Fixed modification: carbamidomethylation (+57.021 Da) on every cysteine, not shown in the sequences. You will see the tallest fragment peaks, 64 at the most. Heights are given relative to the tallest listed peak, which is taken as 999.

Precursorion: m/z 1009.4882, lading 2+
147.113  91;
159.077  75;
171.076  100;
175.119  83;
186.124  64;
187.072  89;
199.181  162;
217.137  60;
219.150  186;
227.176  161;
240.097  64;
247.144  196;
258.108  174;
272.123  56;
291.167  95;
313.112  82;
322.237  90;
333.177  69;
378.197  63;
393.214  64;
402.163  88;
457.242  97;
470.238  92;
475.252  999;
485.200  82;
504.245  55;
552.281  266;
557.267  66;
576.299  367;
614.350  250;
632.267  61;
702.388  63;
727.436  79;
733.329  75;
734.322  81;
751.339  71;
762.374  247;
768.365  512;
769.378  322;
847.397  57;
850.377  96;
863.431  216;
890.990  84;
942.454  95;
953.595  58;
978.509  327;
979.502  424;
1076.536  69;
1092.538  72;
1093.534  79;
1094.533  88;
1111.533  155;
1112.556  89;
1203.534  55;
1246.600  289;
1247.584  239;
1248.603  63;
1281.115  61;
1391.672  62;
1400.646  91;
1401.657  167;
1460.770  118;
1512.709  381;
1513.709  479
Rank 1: FVEQLGSYDPLPNSHGEK picked at isotope +1 (fairly high)
PTMs: none | Theoretical neutral mass: 2015.9589 Da | Bonds covered: 10 of 17 | From protein: Small ribosomal subunit protein bS16m (MRPS16, Q9Y3D3) | Species: Homo sapiens
Fragment matches: 147.113 is y1+; 219.150 is a2+; 247.144 is b2+; 333.177 is y3+; 470.238 is y4+; 504.245 is b4+; 557.267 is y5+; 751.339 is y7-NH3+; 768.365 is y7+; 863.431 is y8-H2O+; 978.509 is y9+; 1093.534 is y10+; 1094.533 is y10+ 13C; 1400.646 is y13+; 1401.657 is y13+ 13C

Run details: The sample originates from Homo sapiens. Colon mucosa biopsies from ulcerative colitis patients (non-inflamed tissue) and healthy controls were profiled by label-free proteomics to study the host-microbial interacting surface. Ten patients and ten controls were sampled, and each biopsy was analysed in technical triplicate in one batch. Sample details: material: colon mucosa biopsy (sigmoid); clinical group: ulcerative colitis (non-inflamed tissue); method: nanoLC C18, Q Exactive Plus, positive DDA, label-free. Protease for the digest: trypsin. Fragmentation method: HCD.